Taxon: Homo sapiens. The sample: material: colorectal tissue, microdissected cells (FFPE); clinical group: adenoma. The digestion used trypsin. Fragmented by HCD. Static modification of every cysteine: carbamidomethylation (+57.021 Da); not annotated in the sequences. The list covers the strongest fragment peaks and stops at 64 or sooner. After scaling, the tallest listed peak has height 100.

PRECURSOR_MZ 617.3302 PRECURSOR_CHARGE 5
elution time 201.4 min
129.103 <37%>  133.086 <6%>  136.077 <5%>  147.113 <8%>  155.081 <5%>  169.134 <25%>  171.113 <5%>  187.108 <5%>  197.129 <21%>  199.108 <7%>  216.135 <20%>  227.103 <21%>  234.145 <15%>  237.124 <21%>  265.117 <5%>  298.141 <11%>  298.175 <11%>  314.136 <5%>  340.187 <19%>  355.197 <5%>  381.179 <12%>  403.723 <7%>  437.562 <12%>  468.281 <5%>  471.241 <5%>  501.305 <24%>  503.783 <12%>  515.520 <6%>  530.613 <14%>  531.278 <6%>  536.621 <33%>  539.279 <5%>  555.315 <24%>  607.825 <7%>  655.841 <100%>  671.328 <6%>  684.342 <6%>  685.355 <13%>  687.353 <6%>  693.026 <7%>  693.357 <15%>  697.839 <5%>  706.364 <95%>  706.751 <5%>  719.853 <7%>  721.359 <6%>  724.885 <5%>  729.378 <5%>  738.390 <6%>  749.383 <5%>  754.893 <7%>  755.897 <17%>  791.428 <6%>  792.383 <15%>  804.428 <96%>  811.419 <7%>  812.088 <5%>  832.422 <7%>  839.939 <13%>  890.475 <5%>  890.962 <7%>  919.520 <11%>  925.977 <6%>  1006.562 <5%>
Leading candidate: SKPELPPGLSPEATAPVTPSRPEGGEPGLSK
Certainty: 0.99
Alternatives: none
PTMs: none
Error: +5.3 ppm
Share of listed intensity explained: 78%
Bond coverage: 15 of 30
Protein: Partner of Y14 and mago (PYM1, Q9BRP8)
Peaks accounted for: 147.113 y1 +K, 234.145 y2 +S, 501.305 y5 +PGL, 655.841 y13^2+, 437.562 y13^3+, 706.364 y14^2+ +T, 471.241 y14^3+, 755.897 y15^2+ +V, 804.428 y16^2+ +P, 536.621 y16^3+, 839.939 y17^2+ +A, 890.475 y18^2+ +T, 925.977 y19^2+ +A, 693.026 y21^3+ +PE, 216.135 b2 +SK, 555.315 b5 +PEL, 403.723 b8^2+ +PPG, 919.520 b9 +L, 1006.562 b10 +S, 503.783 b10^2+, 738.390 b15^2+, 129.103 y1-H2O, 199.108 b2-NH3, 607.825 b12-H2O^2+, 729.378 b15-H2O^2+, 155.081 PG internal, 169.134 PV-CO internal, 171.113 GL internal, 197.129 PV internal, 227.103 PE internal, 298.141 PEA internal, 298.175 LSP internal, 314.136 SPE internal, 340.187 PEL internal, 355.197 KPE internal, 468.281 KPEL internal, 693.357 y21^3+ iso1